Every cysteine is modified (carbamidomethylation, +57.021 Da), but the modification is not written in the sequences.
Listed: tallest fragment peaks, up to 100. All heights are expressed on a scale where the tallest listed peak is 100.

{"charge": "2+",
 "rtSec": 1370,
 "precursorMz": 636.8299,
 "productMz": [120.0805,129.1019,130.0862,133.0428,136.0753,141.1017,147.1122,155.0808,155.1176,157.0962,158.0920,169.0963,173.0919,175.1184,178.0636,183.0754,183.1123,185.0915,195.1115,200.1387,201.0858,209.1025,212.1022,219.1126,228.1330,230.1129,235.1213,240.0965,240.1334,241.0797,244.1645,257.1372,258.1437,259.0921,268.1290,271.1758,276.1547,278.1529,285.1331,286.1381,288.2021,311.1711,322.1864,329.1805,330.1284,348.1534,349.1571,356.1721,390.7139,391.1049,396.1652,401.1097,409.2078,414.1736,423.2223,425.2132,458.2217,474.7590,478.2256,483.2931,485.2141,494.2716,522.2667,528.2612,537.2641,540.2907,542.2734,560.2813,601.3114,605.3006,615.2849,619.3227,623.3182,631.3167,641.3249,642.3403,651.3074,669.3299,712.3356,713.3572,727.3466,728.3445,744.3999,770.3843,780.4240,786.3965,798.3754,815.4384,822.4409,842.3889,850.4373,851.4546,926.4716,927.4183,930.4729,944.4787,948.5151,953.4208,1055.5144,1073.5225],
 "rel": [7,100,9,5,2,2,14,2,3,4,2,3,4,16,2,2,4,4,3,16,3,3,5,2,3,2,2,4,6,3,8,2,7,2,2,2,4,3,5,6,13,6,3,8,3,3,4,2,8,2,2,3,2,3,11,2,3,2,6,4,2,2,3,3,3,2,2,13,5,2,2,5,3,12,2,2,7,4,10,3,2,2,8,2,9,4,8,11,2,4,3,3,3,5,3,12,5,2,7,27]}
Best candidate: AKEEALAHFEK
Match confidence: 99%
PTMs: none
Chemical formula: C57H89N15O18
Monoisotopic mass: 1271.6510 Da
Precursor error: -4.5 ppm
Protein: E3 ubiquitin-protein ligase Trim36 (Trim36, Q80WG7)
Residues: 295-305
Taxon: Mus musculus
Measured neutral mass: 1271.645 Da
Residues whose order the peaks leave open: none
What each peak is: 120.0805 imm. F, 129.1019 y1-H2O, 130.0862 y1-NH3, 147.1122 y1, 183.1123 b2-NH3, 200.1387 b2, 258.1437 y2-H2O, 276.1547 y2, 311.1711 b3-H2O, 322.1864 internal-LAH, 329.1805 b3, 330.1284 internal-EEA, 356.1721 internal-AHF, 396.1652 internal-HFE-H2O, 414.1736 internal-HFE, 423.2223 y3, 458.2217 b4, 485.2141 internal-AHFE, 528.2612 y9-H2O++, 537.2641 y9++, 542.2734 y4-H2O, 560.2813 y4, 601.3114 y10++, 631.3167 y5, 642.3403 b6, 744.3999 y6, 815.4384 y7, 822.4409 a8, 850.4373 b8, 926.4716 y8-H2O, 944.4787 y8, 1055.5144 y9-H2O, 1073.5225 y9

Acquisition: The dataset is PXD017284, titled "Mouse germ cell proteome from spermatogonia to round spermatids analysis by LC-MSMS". This sample is of Mus musculus origin. Recorded for this sample: material: male germ cells; time: round spermatids; fraction: fraction 1. Protein digestion was performed with trypsin. Precursors were fragmented using HCD; instrument: Q Exactive HF.